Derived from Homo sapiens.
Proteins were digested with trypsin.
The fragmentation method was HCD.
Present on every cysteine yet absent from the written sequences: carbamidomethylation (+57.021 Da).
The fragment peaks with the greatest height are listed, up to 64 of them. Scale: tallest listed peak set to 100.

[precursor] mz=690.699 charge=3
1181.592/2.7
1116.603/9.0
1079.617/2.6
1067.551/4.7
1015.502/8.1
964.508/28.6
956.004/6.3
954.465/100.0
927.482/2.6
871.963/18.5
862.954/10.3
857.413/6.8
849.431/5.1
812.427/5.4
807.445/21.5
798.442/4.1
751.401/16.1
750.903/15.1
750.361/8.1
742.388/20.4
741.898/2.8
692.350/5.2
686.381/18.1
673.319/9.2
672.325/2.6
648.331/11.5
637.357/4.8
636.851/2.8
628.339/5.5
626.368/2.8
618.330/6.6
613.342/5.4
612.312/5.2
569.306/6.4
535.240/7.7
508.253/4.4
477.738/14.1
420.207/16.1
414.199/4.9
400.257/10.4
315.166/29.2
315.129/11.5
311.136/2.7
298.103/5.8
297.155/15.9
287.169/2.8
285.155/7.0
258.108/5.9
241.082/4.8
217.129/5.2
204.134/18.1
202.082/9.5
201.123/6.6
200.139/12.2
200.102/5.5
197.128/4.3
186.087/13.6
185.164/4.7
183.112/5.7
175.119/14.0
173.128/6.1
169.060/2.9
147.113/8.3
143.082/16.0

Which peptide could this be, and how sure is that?
[Carbamyl]-VGQEIEVRPGIVSKDSEGK
Certainty: 99%

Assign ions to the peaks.
143.082 is b1; 147.113 is y1; 186.087 is int(GQ); 200.102 is b2; 204.134 is y2; 258.108 is int(QE); 311.136 is b3-NH3; 315.129 is int(GQE); 315.166 is y3-H2O; 420.207 is y4; 535.240 is y5; 628.339 is y12-NH3^2+; 636.851 is y12^2+; 686.381 is y13^2+; 741.898 is y14-H2O^2+; 742.388 is y14-NH3^2+; 750.361 is y7; 750.903 is y14^2+; 751.401 is y14^2+ isotope; 798.442 is y15-H2O^2+; 807.445 is y15^2+; 849.431 is y8; 862.954 is y16-H2O^2+; 871.963 is y16^2+; 927.482 is y17-NH3^2+; 956.004 is y18-NH3^2+; 964.508 is y18^2+

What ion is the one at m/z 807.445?
Ion y15^2+ is the peak at m/z 807.445: the last 15 residues (IEVRPGIVSKDSEGK), charge 2+.

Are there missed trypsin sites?
Uncut after K14; total 1.

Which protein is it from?
Eukaryotic translation initiation factor 2 subunit 3 (EIF2S3, P41091), residues 290 to 308.

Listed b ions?
b1 and b2.